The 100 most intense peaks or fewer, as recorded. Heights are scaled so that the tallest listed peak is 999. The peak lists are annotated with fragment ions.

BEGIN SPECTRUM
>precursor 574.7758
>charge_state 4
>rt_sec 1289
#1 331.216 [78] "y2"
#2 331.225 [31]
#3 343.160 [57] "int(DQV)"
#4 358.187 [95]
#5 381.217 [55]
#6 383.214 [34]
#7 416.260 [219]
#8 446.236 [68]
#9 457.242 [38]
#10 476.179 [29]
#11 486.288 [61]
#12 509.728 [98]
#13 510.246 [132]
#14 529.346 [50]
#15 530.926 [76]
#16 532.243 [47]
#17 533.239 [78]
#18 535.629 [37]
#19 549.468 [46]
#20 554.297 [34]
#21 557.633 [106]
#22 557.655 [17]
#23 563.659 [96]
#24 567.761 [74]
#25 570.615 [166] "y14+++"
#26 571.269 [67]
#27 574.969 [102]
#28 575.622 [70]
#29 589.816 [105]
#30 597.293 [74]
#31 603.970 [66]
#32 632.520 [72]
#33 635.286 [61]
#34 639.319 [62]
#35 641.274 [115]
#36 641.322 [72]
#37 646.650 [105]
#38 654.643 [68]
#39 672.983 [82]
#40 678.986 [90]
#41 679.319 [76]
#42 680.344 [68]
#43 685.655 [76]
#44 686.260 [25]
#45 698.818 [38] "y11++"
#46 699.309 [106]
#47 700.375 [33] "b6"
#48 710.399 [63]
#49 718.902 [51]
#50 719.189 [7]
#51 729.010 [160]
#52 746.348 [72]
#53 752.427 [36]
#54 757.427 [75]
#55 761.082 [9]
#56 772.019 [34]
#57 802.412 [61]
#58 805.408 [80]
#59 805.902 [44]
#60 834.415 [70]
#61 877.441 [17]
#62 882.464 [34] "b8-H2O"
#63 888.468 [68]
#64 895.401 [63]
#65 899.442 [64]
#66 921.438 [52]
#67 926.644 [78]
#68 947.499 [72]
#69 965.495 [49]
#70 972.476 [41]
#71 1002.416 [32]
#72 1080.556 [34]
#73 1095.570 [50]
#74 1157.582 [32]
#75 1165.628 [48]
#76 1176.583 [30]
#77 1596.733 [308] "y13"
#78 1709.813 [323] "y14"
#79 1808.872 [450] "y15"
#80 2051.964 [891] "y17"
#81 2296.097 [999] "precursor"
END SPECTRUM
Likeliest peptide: LMDQVITVEYANKDDDDRR
Reliability: 90%
Runners-up: none
Modifications: none; Elemental formula: C95H154N28O36S; Monoisotopic mass: 2295.0801 Da; Backbone bonds with an ion: 6 of 18; Precursor neutral mass: 2295.074 Da; Stretches of unproven order: L1-M2, D3-Q4, T7-V8, E9-D17

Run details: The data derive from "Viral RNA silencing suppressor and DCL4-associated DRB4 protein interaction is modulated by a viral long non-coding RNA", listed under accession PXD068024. The sample under study is from Nicotiana benthamiana. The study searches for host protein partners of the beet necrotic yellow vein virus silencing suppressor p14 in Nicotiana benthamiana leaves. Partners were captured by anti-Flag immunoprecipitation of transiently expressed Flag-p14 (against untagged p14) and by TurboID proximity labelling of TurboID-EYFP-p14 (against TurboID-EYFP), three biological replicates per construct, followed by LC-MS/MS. Sample details: material: leaf; treatment: TurboID-EYFP-p14 (bait); extract: streptavidin enrichment of biotinylated proteins; dose: 200 µM biotin; time: 40 h post-infiltration plus 6 h biotin; method: timsTOF Pro 2, DDA. Protease: trypsin.